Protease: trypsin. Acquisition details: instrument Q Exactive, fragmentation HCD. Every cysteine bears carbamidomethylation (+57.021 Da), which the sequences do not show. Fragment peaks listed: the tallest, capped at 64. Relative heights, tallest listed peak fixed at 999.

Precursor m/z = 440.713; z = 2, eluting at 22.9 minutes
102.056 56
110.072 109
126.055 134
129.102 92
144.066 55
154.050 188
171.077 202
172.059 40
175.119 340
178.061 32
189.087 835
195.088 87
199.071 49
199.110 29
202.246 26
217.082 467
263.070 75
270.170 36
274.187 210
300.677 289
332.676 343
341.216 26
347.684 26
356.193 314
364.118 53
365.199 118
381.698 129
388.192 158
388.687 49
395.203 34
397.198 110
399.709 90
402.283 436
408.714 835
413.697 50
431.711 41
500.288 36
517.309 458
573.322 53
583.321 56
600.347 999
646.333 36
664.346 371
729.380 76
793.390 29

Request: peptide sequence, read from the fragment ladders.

The precursor is at m/z 440.713, its charge is 2+, and its neutral mass is 879.411 Da.

Reading from the C-terminal end, the y series starts at water plus a proton (19.018):
y1 175.119: +156.101 = R
y2 274.187: +99.068 = V
y3 402.283: +128.096 = K
y4 517.309: +115.026 = D
y5 664.346: +147.037 = M(+15.99)
y6 793.390: +129.044 = E
Spacing between the final y ion and MH+: 87.03 = S

Starting from a proton (1.007), the b series reads from the N-terminus:
b2 217.082: +216.075 = a gap that could be D + T, or E + S
b3 364.118: +147.036 = M(+15.99)

The match is SEM(ox)DKVR (calculated mass 879.412 Da).

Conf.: very strong, 99%
Matched peaks: 175.119: y1; 274.187: y2; 402.283: y3; 517.309: y4; 664.346: y5; 332.676: y5 2+; 793.390: y6; 397.198: y6 2+; 217.082: b2; 364.118: b3; 500.288: y4-NH3; 600.347: y5-CH4SO; 646.333: y5-H2O; 300.677: y5-CH4SO 2+; 365.199: y6-CH4SO 2+; 388.192: y6-H2O 2+; 388.687: y6-NH3 2+; 199.071: b2-H2O; 189.087: a2; 408.714: precursor-CH4SO 2+; 431.711: precursor-H2O 2+; 263.070: internal-M(ox)D; 102.056: immonium E